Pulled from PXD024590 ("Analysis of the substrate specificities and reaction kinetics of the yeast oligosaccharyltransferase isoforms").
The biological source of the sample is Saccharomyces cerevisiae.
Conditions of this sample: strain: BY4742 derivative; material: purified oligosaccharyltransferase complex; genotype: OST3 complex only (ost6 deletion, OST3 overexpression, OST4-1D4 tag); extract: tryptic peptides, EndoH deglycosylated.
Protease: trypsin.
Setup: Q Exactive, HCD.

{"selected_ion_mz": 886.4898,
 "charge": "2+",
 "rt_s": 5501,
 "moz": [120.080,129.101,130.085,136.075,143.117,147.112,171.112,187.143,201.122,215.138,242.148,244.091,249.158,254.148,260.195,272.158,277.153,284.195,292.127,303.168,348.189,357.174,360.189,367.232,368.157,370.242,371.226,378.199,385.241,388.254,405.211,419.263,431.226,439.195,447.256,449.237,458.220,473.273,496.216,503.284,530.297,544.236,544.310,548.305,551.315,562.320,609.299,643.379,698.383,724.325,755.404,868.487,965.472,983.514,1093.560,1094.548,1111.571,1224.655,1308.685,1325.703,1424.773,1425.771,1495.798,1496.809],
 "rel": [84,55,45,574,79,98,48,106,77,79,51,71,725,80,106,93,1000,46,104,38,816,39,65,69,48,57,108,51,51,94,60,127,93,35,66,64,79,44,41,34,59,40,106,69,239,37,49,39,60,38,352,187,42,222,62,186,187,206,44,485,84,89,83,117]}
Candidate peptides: {"YLAVTLQDIGFYQIK": "99%"}
Modified residues: none
Elemental formula: C85H130N18O23
Mass error: +5.3 ppm
Bond coverage: 13 of 14
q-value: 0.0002
Protein match: Nucleoporin POM152 (POM152, P39685)
Location: 342-356
Taxon: Saccharomyces cerevisiae
Peak annotations: 147.112 y_1 +K, 260.195 y_2 +I, 388.254 y_3 +Q, 551.315 y_4 +Y, 698.383 y_5 +F, 755.404 y_6 +G, 868.487 y_7 +I, 983.514 y_8 +D, 1111.571 y_9 +Q, 1224.655 y_10 +L, 1325.703 y_11 +T, 1424.773 y_12 +V, 1495.798 y_13 +A, 277.153 b_2 +YL, 348.189 b_3 +A, 447.256 b_4 +V, 548.305 b_5 +T, 129.101 y_1-H2O, 130.085 y_1-NH3, 370.242 y_3-H2O, 371.226 y_3-NH3, 1093.560 y_9-H2O, 1094.548 y_9-NH3, 1308.685 y_11-NH3, 530.297 b_5-H2O, 643.379 b_6-H2O, 249.158 a_2, 419.263 a_4, 143.117 int AV-CO, 171.112 int AV, 187.143 int TL-CO, 201.122 int VT, 215.138 int TL, 242.148 int LQ, 244.091 int QD, 254.148 int AVT-H2O, 272.158 int AVT, 284.195 int LAV, 292.127 int YQ, 357.174 int LQD, 368.157 int GFY, 385.241 int LAVT, 405.211 int YQI, 439.195 int FYQ, 458.220 int TLQD, 496.216 int GFYQ, 120.080 imm. F, 136.075 imm. Y, 1425.771 y_12 isotope, 1496.809 y_13 isotope